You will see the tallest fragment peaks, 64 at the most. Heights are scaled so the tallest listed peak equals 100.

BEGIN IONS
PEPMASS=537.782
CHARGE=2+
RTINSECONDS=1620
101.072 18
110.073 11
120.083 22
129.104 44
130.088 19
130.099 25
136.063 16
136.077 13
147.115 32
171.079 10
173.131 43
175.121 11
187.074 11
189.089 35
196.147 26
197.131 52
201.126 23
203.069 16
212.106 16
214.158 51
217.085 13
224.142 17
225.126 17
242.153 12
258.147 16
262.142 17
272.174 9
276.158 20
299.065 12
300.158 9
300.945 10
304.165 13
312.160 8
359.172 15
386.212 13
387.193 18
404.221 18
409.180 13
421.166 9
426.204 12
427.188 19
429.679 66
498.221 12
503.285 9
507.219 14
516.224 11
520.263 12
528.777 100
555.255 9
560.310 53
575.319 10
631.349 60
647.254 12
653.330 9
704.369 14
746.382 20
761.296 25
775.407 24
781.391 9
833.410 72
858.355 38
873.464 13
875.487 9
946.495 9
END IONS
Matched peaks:
147.115 → y1
276.158 → y2
404.221 → y3
503.285 → y4
560.310 → y5
631.349 → y6
746.382 → y7
833.410 → y8
946.495 → y9
242.153 → b2
129.104 → y1-H2O
130.088 → y1-NH3
258.147 → y2-H2O
386.212 → y3-H2O
387.193 → y3-NH3
224.142 → b2-H2O
225.126 → b2-NH3
312.160 → b3-NH3
426.204 → b4-H2O
427.188 → b4-NH3
498.221 → b5-NH3
653.330 → b7-H2O
781.391 → b8-H2O
101.072 → a1
214.158 → a2
528.777 → p-H2O++
173.131 → internal LS-CO
187.074 → internal DA
201.126 → internal LS
203.069 → internal SD
Top hit: QLSDAGVQEK, 0.99
Modifications: none
Theoretical neutral mass: 1073.5353 Da
Share of listed intensity explained: 56%
Bonds covered: 9 of 9
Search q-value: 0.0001
Neutral mass: 1073.549 Da

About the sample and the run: Proteolysis was carried out with trypsin. How were the spectra acquired? On Q Exactive HF-X, using HCD.